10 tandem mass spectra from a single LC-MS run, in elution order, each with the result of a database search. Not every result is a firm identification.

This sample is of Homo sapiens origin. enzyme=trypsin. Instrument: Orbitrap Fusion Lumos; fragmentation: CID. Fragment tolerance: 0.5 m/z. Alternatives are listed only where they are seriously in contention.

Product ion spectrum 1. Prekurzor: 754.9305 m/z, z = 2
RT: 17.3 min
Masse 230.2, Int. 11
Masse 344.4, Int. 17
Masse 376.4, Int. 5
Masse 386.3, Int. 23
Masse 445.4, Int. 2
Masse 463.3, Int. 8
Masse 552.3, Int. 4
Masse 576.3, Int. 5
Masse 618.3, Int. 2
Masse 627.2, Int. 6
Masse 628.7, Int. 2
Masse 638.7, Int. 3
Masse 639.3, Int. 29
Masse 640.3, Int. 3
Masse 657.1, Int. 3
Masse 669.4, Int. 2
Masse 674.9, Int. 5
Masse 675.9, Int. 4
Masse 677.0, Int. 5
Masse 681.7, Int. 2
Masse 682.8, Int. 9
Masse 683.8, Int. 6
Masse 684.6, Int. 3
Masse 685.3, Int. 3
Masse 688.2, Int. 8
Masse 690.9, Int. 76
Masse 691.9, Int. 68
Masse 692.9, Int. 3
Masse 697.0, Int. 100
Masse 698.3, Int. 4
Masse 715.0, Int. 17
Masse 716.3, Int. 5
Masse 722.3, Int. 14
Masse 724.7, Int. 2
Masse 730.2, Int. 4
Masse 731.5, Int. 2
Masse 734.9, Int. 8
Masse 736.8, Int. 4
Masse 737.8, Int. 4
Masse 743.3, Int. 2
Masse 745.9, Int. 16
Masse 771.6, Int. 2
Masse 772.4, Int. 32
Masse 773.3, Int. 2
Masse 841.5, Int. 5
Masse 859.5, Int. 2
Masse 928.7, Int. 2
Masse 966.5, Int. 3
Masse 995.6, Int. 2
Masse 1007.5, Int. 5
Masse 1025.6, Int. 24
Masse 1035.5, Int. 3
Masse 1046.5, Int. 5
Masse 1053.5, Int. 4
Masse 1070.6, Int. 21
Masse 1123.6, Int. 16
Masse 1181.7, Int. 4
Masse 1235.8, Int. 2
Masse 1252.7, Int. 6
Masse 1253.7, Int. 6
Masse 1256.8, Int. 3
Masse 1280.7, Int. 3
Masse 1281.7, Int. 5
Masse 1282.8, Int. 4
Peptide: [TMT6plex]-RPS[Phospho]SPVISK[TMT6plex] (low); or [TMT6plex]-RPSS[Phospho]PVISK[TMT6plex] (low)
Positional isomers that this scan does not fully resolve.
Protein: MAP7 domain-containing protein 2 (MAP7D2, Q96T17)
Ion assignments, taking the likeliest candidate: 772.4: y5, 639.3: b4-98, 1025.6: y8-98, 386.3: b1, 745.9: prec-18(2+), 1123.6: y8, 463.3: y2, 1046.5: b7, 841.5: y6-18, 376.4: y1, 576.3: y3, 552.3: b3-98, 640.3: b4-98 13C, 1035.5: b8-98, 859.5: y6, 773.3: y5 13C, 928.7: y7-98

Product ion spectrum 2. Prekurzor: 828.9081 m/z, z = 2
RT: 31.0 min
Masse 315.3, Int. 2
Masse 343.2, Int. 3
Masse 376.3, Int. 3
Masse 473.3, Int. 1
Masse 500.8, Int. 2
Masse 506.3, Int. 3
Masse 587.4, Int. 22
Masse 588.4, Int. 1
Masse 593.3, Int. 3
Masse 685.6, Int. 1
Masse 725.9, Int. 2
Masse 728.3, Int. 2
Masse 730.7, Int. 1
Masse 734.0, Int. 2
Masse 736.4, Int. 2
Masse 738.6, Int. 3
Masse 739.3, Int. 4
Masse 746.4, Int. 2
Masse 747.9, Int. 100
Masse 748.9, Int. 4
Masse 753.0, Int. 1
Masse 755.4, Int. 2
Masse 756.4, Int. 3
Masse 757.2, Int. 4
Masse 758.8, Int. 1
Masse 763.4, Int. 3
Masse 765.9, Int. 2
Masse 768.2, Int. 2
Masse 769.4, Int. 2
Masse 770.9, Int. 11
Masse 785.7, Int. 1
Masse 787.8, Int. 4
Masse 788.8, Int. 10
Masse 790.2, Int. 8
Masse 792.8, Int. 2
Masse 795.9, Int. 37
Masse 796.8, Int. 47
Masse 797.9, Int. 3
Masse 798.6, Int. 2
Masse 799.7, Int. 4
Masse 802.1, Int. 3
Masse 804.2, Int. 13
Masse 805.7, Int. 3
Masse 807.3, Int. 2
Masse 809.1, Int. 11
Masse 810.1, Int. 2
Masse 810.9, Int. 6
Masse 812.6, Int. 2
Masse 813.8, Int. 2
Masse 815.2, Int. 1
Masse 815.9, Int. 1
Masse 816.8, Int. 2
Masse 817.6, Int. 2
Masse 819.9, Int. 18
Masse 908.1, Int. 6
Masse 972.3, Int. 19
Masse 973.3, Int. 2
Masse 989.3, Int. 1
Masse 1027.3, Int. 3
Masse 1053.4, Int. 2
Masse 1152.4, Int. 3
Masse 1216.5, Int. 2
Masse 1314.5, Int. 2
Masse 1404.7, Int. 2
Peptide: [TMT6plex]-IYSYM[Oxidation]S[Phospho]PNK[TMT6plex] (very high)
Formula: C66[13C]8H116N13[15N]2O23PS
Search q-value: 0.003
Protein: N-lysine methyltransferase KMT5A (KMT5A, Q9NQR1)
Ion assignments: 587.4: y3, 972.3: b6-98, 819.9: prec-18(2+), 343.2: b1, 593.3: b3, 738.6: b4-18, 506.3: b2, 756.4: b4, 376.3: y1, 1216.5: y8-98, 1053.4: y7-98, 973.3: b6-98 13C, 588.4: y3 13C

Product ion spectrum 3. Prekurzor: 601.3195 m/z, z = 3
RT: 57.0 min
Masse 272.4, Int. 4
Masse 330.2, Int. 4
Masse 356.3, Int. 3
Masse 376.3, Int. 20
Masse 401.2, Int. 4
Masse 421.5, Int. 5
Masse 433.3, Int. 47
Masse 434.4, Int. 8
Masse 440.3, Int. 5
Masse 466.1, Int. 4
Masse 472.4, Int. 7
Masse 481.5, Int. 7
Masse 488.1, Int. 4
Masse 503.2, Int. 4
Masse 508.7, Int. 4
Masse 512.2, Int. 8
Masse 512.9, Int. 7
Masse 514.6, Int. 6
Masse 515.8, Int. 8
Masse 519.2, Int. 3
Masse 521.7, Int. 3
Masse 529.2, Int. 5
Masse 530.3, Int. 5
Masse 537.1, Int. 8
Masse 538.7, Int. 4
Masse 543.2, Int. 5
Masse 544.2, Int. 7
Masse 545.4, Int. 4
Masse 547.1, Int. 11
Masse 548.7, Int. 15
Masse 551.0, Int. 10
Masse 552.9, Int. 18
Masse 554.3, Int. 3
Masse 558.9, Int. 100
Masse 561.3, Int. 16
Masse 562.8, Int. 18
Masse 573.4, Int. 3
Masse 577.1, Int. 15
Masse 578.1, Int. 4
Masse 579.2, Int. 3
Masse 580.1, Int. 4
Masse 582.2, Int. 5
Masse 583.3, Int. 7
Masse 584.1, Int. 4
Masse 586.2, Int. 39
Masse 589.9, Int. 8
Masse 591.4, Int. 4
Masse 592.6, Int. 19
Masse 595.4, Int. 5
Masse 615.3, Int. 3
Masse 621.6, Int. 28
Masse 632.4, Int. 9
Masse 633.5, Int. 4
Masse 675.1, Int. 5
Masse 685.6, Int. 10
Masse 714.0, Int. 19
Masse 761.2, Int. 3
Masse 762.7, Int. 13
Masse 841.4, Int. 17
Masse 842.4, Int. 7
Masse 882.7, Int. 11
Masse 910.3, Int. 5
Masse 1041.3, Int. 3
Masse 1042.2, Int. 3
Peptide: [TMT6plex]-FTS[Phospho]PVSLEAQGK[TMT6plex] (high); or [TMT6plex]-FT[Phospho]SPVSLEAQGK[TMT6plex] (very low)
Positional isomers that this scan does not fully resolve.
Formula: C72[13C]8H131N16[15N]2O26P
Protein: Partner and localizer of BRCA2 (PALB2, Q86YC2)
Ion assignments, taking the likeliest candidate: 433.3: y2, 586.2: b8(2+), 621.6: b9(2+), 376.3: y1, 714.0: b11(2+), 841.4: b5, 561.3: y3, 577.1: b8-18(2+), 547.1: b3-98, 685.6: b10(2+), 632.4: y4, 537.1: b8-98(2+), 434.4: y2 13C, 481.5: y7(2+), 842.4: b5 13C, 633.5: y4 13C

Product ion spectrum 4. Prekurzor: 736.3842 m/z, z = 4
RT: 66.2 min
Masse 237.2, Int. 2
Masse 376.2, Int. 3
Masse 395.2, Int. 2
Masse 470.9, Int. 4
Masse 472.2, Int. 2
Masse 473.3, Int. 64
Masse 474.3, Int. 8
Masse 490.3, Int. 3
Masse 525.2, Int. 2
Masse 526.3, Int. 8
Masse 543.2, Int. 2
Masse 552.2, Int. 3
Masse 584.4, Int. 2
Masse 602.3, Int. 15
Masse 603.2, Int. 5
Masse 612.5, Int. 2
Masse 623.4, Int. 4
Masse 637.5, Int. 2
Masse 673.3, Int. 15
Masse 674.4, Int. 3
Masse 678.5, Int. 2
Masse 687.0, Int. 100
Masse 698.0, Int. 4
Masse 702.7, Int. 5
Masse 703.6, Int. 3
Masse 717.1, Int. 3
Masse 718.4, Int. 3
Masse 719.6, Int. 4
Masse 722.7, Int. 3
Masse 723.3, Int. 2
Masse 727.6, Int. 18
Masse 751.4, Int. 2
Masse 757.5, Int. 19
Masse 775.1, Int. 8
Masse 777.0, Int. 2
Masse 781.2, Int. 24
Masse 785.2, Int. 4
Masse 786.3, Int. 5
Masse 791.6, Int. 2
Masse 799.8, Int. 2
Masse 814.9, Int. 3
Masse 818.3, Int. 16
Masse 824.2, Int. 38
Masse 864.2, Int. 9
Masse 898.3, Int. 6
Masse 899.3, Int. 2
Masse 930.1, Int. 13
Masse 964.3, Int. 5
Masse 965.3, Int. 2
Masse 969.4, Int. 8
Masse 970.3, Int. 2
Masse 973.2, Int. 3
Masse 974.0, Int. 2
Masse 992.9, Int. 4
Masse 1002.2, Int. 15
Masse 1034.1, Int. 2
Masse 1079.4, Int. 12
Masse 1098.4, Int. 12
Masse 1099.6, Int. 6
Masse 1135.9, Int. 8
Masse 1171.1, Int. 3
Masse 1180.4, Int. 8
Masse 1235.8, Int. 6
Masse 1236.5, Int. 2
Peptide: [TMT6plex]-SS[Phospho]PYGTLK[TMT6plex]PEEMSGPGLAEPK[TMT6plex] (low); or [TMT6plex]-SSPY[Phospho]GTLK[TMT6plex]PEEMSGPGLAEPK[TMT6plex] (very low); or [TMT6plex]-S[Phospho]SPYGTLK[TMT6plex]PEEMSGPGLAEPK[TMT6plex] (very low)
Positional isomers that this scan does not fully resolve.
Protein: Protein PRRC2B (PRRC2B, Q5JSZ5)
Ion assignments, taking the likeliest candidate: 687.0: b8(2+), 473.3: y2, 1002.2: b14(2+), 673.3: y4, 602.3: y3, 930.1: b12(2+), 1079.4: b16(2+), 864.2: b11(2+), 1135.9: b17(2+), 474.3: y2 13C, 603.2: y3 13C, 470.9: y7(2+), 376.2: y1, 1171.1: b18(2+), 674.4: y4 13C, 799.8: b10(2+), 584.4: y3-18, 237.2: y2(2+)

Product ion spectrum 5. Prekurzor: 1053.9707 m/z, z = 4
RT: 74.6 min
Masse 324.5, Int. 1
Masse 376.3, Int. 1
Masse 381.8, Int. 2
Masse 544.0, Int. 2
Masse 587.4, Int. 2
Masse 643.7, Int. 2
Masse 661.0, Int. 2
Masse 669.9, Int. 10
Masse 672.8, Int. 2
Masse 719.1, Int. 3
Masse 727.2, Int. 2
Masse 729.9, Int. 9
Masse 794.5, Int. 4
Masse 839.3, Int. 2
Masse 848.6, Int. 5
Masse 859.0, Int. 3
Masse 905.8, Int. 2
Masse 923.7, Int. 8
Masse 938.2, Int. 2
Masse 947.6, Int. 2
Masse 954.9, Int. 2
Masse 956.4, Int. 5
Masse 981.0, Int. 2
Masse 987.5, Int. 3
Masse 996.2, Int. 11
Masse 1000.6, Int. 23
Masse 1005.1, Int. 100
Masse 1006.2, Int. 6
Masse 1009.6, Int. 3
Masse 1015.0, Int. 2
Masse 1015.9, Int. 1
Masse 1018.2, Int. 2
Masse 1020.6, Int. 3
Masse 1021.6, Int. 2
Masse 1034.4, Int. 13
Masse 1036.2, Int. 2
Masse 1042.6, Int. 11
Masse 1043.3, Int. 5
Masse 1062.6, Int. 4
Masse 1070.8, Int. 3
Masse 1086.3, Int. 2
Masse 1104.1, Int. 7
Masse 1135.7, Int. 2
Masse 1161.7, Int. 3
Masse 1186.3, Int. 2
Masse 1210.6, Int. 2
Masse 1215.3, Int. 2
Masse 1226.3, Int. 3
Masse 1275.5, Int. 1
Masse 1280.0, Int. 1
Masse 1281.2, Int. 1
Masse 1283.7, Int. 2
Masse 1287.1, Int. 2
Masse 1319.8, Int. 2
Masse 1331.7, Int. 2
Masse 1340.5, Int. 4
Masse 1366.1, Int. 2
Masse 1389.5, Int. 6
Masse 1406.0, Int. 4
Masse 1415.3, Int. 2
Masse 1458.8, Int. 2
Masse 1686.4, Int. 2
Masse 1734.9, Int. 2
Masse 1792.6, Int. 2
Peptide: [TMT6plex]-GVK[TMT6plex]PVFSIGDEEEYDT[Phospho]DEIDSS[Phospho]SMSDDDRK[TMT6plex] (very low); or [TMT6plex]-GVK[TMT6plex]PVFSIGDEEEYDT[Phospho]DEIDSSS[Phospho]MSDDDRK[TMT6plex] (very low); or [TMT6plex]-GVK[TMT6plex]PVFSIGDEEEYDT[Phospho]DEIDSSSMS[Phospho]DDDRK[TMT6plex] (very low); or [TMT6plex]-GVK[TMT6plex]PVFSIGDEEEYDT[Phospho]DEIDS[Phospho]SSMSDDDRK[TMT6plex] (very low)
Positional isomers that this scan does not fully resolve.
Protein: TBC1 domain family member 23 (TBC1D23, Q9NUY8)
Ion assignments, taking the likeliest candidate: 1005.1: b14(2+), 996.2: b14-18(2+) or y15-98(2+), 669.9: y10-98(2+), 729.9: b10(2+) or y16-18(3+), 923.7: b13(2+), 1104.1: b16-98(2+), 1389.5: b20(2+), 1043.3: y24(3+), 848.6: y13-98(2+), 1340.5: b20-98(2+), 1062.6: b15(2+), 794.5: b11(2+), 859.0: b12(2+), 1226.3: b18-98(2+), 1161.7: b17-98(2+), 719.1: y10(2+), 947.6: y6-17, 587.4: b7(2+), 1792.6: b28-98(2+), 672.8: b9(2+)

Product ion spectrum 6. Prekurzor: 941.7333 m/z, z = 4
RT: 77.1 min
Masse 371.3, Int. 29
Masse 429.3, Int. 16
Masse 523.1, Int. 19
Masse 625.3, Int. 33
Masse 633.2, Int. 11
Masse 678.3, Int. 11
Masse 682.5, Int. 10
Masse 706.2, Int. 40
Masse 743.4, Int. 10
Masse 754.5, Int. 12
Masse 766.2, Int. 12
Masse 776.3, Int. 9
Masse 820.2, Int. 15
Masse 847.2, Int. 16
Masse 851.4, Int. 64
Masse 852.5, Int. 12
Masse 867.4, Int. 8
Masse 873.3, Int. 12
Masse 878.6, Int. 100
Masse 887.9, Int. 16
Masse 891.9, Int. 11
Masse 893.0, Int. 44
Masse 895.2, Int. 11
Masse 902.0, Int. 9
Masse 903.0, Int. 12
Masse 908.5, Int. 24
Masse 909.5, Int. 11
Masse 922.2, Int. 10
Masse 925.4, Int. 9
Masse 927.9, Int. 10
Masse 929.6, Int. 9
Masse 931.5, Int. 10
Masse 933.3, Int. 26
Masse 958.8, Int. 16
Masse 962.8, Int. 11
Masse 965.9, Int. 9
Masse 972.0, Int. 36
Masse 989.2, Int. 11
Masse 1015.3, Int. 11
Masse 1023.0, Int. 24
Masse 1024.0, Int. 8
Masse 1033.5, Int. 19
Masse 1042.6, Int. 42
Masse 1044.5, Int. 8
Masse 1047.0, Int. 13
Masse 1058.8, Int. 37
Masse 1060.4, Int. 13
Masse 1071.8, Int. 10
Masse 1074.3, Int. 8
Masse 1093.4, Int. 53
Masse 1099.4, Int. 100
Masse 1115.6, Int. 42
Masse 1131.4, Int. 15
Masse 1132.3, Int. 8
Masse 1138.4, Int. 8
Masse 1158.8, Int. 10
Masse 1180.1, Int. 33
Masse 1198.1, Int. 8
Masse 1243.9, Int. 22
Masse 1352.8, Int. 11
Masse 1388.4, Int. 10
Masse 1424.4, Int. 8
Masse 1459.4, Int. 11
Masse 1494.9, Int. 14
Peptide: [TMT6plex]-AGAPVPEPPK[TMT6plex]EEQQQALEQFAAAAAHST[Phospho]PVR (moderate); or [TMT6plex]-AGAPVPEPPK[TMT6plex]EEQQQALEQFAAAAAHS[Phospho]TPVR (very low)
Positional isomers that this scan does not fully resolve.
Protein: Band 4.1-like protein 3 (EPB41L3, Q9Y2J2)
Ion assignments, taking the likeliest candidate: 1099.4: b28-98(3+), 851.4: b7, 1115.6: b17(2+), 1042.6: b26(3+), 1058.8: b16(2+), 972.0: y24(3+), 1180.1: b18(2+), 625.3: b5, 371.3: y3, 1023.0: b15(2+), 1243.9: b19(2+), 1033.5: y11-98, 429.3: b3, 847.2: y7, 1131.4: y11, 1494.9: b25(2+), 1060.4: y10, 852.5: b7 13C, 1459.4: b24(2+), 678.3: y6-98, 989.2: y9, 895.2: b13(2+), 1352.8: b21(2+), 1071.8: b27(3+), 1388.4: b22(2+), 776.3: y6, 1132.3: y11 13C

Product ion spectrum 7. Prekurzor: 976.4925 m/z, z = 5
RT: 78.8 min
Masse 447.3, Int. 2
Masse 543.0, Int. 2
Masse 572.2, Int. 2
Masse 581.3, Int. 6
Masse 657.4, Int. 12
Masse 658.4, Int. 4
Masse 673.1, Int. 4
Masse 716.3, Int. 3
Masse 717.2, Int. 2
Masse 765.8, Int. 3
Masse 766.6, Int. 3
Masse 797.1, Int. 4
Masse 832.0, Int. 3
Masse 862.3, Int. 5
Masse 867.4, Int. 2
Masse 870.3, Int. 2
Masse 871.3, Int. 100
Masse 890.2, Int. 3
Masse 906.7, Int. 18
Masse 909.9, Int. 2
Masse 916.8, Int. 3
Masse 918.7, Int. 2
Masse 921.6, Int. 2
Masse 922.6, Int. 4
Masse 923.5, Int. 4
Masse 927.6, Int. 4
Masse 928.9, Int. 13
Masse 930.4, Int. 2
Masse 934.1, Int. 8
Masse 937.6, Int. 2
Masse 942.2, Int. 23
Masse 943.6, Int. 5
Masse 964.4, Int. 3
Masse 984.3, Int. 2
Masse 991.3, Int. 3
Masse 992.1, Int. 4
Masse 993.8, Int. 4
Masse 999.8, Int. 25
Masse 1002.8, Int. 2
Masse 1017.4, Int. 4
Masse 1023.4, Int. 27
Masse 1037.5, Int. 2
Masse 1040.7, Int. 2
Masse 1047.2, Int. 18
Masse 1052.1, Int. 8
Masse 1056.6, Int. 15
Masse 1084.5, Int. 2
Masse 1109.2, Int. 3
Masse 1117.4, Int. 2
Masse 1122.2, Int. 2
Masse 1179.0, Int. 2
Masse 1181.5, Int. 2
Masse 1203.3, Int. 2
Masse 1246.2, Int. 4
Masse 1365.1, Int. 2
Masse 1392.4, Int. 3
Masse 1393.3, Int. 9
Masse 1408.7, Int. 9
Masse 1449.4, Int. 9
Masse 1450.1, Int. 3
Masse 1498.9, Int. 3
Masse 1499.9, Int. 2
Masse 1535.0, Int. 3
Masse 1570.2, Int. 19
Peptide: [TMT6plex]-SSDTSSTS[Phospho]PLNSSASQEELHQDEGLVAAPIVSNSEK[TMT6plex]PIAK[TMT6plex] (very low); or [TMT6plex]-SSDTSSTSPLNSSAS[Phospho]QEELHQDEGLVAAPIVSNSEK[TMT6plex]PIAK[TMT6plex] (very low); or [TMT6plex]-SSDTSSTSPLNSS[Phospho]ASQEELHQDEGLVAAPIVSNSEK[TMT6plex]PIAK[TMT6plex] (very low); or [TMT6plex]-SSDTSSTSPLNS[Phospho]SASQEELHQDEGLVAAPIVSNSEK[TMT6plex]PIAK[TMT6plex] (very low)
Positional isomers that this scan does not fully resolve.
Ion assignments, taking the likeliest candidate: 871.3: y12(2+), 942.2: y14(2+), 906.7: y13(2+), 657.4: y4, 1449.4: b25(2+), 673.1: y8(2+), 658.4: y4 13C, 1498.9: b26(2+), 964.4: b8-98, 867.4: a7, 447.3: y2

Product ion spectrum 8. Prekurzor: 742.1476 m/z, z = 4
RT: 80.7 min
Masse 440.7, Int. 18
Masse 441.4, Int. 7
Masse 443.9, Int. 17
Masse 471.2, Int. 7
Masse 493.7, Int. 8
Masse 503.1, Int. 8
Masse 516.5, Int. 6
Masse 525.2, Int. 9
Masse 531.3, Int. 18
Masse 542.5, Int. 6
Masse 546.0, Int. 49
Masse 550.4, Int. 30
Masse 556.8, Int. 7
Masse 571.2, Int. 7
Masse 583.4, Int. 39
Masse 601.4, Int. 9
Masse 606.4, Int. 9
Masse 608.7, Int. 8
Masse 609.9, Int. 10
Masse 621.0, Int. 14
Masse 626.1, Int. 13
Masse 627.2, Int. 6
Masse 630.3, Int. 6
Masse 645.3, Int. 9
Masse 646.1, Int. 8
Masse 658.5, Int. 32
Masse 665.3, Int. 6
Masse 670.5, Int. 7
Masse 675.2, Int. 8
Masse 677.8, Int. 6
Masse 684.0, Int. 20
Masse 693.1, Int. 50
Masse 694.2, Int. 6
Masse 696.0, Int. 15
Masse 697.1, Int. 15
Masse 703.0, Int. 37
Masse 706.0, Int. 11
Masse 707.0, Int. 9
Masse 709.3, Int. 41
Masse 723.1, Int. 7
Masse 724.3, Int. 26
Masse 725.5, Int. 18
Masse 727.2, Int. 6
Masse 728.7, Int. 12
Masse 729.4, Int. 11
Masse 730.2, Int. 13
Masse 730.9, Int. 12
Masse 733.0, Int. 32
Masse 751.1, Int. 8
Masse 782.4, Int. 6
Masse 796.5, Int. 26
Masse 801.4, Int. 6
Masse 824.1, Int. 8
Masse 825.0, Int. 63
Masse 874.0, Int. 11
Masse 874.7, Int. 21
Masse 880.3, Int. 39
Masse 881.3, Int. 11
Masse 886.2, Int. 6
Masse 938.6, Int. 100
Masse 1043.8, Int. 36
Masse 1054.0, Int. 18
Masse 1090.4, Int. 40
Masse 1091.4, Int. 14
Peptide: [TMT6plex]-SK[TMT6plex]PDPEVGPLLGVQPLPGS[Phospho]PTADR (low); or [TMT6plex]-SK[TMT6plex]PDPEVGPLLGVQPLPGSPT[Phospho]ADR (very low)
Positional isomers that this scan does not fully resolve.
Protein: Zinc finger and BTB domain-containing protein 3 (ZBTB3, Q9H5J0)
Ion assignments, taking the likeliest candidate: 938.6: b14(2+), 825.0: b12(2+), 546.0: y10(2+), 1090.4: y10, 880.3: y8, 1043.8: b16(2+), 796.5: b11(2+), 874.7: b13(2+), 440.7: y8(2+), 443.9: b4(2+), 1091.4: y10 13C, 881.3: y8 13C, 609.9: y11(2+), 606.4: b7(2+), 556.8: b6(2+), 782.4: y8-98

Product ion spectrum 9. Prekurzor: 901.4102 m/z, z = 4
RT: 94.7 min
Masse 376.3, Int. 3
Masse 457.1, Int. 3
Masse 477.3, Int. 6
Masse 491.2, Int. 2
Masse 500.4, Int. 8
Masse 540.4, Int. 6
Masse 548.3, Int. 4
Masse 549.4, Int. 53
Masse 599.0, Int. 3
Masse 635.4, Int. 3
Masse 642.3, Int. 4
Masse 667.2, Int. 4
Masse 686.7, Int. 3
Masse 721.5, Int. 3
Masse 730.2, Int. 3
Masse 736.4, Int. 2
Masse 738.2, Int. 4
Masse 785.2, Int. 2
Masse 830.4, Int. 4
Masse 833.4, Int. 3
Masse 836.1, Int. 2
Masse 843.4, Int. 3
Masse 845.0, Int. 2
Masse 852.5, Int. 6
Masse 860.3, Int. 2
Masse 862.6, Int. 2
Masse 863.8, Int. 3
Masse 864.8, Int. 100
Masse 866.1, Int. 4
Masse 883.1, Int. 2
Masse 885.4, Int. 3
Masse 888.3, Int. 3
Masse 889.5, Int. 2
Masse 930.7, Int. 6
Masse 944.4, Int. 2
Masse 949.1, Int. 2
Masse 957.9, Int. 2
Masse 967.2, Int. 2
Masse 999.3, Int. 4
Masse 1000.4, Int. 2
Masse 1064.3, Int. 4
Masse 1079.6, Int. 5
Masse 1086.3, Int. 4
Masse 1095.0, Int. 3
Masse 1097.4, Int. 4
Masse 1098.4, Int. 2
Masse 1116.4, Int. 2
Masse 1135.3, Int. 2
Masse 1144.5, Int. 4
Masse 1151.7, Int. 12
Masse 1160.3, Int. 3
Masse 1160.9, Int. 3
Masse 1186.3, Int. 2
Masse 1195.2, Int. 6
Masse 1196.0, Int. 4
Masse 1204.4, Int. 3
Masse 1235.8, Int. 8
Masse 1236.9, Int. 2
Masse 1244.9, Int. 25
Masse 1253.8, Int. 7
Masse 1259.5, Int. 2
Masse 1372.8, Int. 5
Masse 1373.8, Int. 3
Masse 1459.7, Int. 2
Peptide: [TMT6plex]-LTALNDSSLDLSMDS[Phospho]DNSMSVPS[Phospho]PTSATK[TMT6plex] (low); or [TMT6plex]-LTALNDSSLDLSMDSDNS[Phospho]MSVPS[Phospho]PTSATK[TMT6plex] (very low); or [TMT6plex]-LTALNDSSLDLS[Phospho]MDSDNSMSVPS[Phospho]PTSATK[TMT6plex] (very low)
Positional isomers that this scan does not fully resolve.
Protein: Poly(A) polymerase alpha (PAPOLA, P51003)
Ion assignments, taking the likeliest candidate: 549.4: y8(2+), 1244.9: b21-18(2+) or b21-17(2+), 1151.7: b19-18(2+), 500.4: y8-98(2+), 477.3: y2, 1372.8: b11, 642.3: y10(2+), 548.3: y3, 1144.5: b9, 1097.4: y8, 866.1: y14(2+), 1095.0: b18(2+), 635.4: y4, 376.3: y1, 833.4: y6, 599.0: y9(2+), 1098.4: y8 13C, 1259.5: b10, 944.4: b7, 1459.7: b12

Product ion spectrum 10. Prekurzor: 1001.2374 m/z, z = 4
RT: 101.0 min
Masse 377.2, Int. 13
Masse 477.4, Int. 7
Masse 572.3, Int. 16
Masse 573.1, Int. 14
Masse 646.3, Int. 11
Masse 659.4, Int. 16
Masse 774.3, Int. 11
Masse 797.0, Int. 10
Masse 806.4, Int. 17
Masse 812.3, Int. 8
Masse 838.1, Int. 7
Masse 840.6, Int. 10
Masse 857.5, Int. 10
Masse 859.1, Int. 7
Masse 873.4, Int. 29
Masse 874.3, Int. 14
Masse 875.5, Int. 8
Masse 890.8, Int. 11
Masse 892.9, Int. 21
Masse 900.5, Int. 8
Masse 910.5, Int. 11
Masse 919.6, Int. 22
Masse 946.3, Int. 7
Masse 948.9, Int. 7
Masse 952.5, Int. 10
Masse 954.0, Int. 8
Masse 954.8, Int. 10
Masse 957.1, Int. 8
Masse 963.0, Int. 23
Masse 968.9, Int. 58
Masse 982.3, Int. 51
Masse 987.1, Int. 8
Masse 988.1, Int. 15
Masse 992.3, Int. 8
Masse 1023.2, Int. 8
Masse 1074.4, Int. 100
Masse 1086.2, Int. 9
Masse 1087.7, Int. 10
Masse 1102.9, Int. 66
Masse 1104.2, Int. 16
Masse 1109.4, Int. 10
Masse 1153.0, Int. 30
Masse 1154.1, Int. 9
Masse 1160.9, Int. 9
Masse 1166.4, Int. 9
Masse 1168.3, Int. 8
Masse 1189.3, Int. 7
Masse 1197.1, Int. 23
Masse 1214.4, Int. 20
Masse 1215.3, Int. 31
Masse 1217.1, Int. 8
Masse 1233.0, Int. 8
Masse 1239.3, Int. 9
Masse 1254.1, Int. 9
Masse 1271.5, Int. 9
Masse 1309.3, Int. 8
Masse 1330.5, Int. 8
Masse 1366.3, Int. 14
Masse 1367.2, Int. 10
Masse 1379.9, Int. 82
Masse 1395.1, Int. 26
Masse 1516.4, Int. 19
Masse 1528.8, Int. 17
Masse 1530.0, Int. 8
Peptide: [TMT6plex]-FPGDQVVNGAGPELSTGPSPGS[Phospho]PTLDIDQSIEQLNR (low); or [TMT6plex]-FPGDQVVNGAGPELSTGPS[Phospho]PGSPTLDIDQSIEQLNR (very low); or [TMT6plex]-FPGDQVVNGAGPELSTGPSPGSPT[Phospho]LDIDQSIEQLNR (very low); or [TMT6plex]-FPGDQVVNGAGPELS[Phospho]TGPSPGSPTLDIDQSIEQLNR (very low)
Positional isomers that this scan does not fully resolve.
Protein: Tensin-3 (TNS3, Q68CZ2)
Ion assignments, taking the likeliest candidate: 1074.4: y19(2+), 1102.9: y20(2+), 982.3: y17(2+), 1215.3: y10, 1153.0: y21(2+), 873.4: b6, 1395.1: y26(2+), 1214.4: b10, 1104.2: y21-98(2+), 659.4: y5, 874.3: b6 13C, 1366.3: y25(2+), 377.2: b1, 774.3: b5, 646.3: b4, 1271.5: b11, 1330.5: y11